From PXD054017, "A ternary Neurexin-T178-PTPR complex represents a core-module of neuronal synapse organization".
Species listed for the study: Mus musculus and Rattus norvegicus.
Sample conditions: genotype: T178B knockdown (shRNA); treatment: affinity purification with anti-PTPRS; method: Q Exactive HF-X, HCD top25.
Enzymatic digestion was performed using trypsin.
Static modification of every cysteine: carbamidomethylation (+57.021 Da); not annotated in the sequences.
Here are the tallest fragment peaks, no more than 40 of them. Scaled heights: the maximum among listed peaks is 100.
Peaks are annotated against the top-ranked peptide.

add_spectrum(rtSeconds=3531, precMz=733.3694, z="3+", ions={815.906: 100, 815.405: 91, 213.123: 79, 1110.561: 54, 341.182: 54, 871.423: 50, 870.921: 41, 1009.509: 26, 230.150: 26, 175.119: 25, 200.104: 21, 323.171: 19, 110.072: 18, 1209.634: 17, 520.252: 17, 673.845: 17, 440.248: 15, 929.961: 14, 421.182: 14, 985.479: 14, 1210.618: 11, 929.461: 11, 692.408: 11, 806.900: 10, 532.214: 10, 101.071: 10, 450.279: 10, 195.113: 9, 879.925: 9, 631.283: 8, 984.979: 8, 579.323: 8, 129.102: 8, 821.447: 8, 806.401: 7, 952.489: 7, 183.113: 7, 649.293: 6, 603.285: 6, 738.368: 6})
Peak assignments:
101.071: Q immonium
110.072: H immonium
175.119: y1
195.113: b2-H2O
200.104: internal AQ
213.123: b2
323.171: b3-H2O
341.182: b3
421.182: internal PGEH
440.248: b4
450.279: y3
520.252: internal PGEHV
579.323: y4
673.845: y11 2+
692.408: y5
738.368: y12 2+
806.401: y14-H2O 2+
806.900: y14-NH3 2+
815.405: y14 2+
815.906: y14 2+ iso1
821.447: y6
870.921: y15-H2O 2+
871.423: y15-NH3 2+
879.925: y15 2+
929.461: y16 2+
929.961: y16 2+ iso1
952.489: y7
984.979: y17-NH3 2+
985.479: y17-NH3 2+ iso1
1009.509: y8
1110.561: y9
1209.634: y10
Peptide: (+27.99)-LAQVEPGEHVTGMELEFKR
Probability correct: 0.85
Precursor error: +1.2 ppm | Share of listed intensity explained: 91% | Bond coverage: 15 of 18 | Observed mass: 2197.086 Da